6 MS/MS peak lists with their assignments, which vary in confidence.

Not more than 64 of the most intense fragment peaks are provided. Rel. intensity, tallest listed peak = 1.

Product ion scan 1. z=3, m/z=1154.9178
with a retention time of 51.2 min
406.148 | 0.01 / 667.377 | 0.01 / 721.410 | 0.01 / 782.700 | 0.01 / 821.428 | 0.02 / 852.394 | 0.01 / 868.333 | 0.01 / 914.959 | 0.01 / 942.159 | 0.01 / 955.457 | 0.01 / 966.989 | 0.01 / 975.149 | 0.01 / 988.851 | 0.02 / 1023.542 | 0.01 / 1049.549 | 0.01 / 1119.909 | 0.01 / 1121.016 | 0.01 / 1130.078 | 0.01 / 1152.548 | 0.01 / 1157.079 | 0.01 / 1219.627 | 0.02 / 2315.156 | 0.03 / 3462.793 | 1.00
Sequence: SYITGYQASKDDITVFAALAKPPTSQYVNASR, 0.30
Assigned peaks:
1049.549  b20-H2O^2
1219.627  y11

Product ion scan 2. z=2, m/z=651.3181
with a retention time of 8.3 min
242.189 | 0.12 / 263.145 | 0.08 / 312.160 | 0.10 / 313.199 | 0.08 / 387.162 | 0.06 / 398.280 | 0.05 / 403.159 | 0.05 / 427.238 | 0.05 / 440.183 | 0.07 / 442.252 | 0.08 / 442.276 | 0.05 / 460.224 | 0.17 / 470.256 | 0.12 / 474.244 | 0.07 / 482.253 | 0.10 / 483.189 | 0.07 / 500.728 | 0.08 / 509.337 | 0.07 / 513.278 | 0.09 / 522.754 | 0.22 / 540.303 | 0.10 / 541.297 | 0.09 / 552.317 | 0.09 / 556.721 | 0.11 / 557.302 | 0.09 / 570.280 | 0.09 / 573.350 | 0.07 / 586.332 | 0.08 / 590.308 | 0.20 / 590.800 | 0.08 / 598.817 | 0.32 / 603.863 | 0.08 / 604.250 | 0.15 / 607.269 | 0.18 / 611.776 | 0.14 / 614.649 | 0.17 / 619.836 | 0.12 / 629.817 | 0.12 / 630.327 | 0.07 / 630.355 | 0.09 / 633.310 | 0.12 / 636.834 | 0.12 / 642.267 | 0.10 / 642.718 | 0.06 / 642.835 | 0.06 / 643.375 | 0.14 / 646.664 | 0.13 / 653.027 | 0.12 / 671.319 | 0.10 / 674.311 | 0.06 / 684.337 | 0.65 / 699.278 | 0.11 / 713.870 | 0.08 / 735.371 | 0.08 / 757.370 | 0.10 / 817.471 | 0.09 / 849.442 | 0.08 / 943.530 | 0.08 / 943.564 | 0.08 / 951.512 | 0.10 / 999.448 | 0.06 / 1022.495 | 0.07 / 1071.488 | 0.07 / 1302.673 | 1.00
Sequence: unassigned

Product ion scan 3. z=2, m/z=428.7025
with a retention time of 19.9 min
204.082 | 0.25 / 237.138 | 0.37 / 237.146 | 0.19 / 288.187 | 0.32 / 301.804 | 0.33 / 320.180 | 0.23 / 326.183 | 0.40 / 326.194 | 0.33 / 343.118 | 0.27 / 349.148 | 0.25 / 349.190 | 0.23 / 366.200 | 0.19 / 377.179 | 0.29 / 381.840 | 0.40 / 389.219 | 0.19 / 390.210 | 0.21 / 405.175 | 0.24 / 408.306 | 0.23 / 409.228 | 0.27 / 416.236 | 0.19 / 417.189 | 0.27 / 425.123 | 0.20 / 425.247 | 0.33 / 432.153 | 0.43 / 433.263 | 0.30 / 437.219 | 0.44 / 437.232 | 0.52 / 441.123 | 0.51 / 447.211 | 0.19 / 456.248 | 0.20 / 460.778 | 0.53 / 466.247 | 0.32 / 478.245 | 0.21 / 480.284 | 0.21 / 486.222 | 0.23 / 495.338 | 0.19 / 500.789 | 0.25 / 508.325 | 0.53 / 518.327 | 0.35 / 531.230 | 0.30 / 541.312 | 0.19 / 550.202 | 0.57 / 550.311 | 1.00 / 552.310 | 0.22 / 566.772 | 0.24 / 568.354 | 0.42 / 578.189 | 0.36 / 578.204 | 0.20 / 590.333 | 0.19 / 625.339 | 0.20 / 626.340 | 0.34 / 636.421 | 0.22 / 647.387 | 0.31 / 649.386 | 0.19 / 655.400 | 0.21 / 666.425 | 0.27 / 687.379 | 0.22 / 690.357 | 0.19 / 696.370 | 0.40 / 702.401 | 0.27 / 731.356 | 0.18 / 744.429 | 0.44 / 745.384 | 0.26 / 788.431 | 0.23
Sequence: no reliable match

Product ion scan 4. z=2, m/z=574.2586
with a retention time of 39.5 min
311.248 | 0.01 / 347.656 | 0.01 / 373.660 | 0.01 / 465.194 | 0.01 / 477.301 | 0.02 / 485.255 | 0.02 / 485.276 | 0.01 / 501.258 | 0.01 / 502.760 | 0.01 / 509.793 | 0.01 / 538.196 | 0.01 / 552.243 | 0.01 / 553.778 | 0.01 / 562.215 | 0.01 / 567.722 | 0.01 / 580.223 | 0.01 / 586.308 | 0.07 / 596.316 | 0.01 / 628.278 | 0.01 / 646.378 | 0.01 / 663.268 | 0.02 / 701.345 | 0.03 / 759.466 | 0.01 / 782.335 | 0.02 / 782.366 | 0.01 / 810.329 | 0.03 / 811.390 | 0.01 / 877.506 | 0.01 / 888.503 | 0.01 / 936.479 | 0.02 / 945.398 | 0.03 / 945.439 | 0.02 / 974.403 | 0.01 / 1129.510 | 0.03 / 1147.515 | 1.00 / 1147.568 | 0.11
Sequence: unidentified

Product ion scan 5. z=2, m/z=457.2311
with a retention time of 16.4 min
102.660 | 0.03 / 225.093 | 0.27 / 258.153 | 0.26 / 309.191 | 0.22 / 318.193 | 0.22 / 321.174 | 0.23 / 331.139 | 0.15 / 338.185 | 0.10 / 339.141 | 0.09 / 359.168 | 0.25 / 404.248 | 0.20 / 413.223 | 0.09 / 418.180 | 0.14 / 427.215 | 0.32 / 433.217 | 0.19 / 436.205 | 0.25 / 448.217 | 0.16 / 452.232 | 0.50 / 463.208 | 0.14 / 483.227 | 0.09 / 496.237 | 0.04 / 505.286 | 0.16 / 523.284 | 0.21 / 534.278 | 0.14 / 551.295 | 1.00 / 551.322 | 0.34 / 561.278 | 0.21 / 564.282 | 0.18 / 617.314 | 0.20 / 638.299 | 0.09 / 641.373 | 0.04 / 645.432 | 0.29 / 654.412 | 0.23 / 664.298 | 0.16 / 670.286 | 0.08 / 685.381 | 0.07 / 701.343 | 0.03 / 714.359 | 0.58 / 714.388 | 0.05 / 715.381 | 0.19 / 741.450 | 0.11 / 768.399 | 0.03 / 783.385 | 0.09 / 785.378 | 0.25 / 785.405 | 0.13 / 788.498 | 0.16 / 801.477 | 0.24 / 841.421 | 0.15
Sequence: QAYVNYR, 0.90
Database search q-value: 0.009
Assigned peaks:
338.185  y2
448.217  precursor-H2O^2
452.232  y3
534.278  y4-NH3
551.295  y4
714.359  y5
785.405  y6

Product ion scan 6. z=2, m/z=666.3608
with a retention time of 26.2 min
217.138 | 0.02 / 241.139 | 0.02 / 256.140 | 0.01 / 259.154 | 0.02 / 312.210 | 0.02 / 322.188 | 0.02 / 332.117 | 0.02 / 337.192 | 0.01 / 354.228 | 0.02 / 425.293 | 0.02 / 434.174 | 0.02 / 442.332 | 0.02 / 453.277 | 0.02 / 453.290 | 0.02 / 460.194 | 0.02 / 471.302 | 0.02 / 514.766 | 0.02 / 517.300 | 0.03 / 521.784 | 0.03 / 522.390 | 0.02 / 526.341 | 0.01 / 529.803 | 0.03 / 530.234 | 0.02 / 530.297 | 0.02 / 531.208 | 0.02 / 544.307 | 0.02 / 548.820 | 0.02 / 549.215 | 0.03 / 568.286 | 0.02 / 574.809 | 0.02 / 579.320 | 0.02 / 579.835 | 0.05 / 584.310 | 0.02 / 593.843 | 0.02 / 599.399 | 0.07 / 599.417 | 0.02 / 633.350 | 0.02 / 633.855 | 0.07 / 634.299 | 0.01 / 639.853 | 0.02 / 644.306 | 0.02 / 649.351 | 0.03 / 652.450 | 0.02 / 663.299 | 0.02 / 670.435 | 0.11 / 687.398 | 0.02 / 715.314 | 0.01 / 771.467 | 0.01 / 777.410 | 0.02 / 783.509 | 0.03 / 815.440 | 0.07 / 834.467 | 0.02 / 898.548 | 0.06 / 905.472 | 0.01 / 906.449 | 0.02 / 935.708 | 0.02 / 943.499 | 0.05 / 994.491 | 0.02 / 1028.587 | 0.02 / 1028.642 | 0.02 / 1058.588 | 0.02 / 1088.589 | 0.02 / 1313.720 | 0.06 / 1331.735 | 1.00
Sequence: unassigned

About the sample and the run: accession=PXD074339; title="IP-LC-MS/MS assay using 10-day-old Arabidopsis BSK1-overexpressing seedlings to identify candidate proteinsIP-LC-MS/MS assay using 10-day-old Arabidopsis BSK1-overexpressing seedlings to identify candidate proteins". The material is from Arabidopsis thaliana. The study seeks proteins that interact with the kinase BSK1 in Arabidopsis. Seedling proteins extracted in sucrose/Tris buffer, anti-GFP magnetic bead immunoprecipitation, DTT reduction, iodoacetamide alkylation, trypsin digestion; Easy-nLC 1200 coupled to timsTOF Pro LC-MS/MS. Sample conditions: material: seedlings; time: 10 days; extract: anti-GFP immunoprecipitation. Enzymatic digestion was performed using trypsin. Note that the data were acquired on timsTOF Pro with CID fragmentation.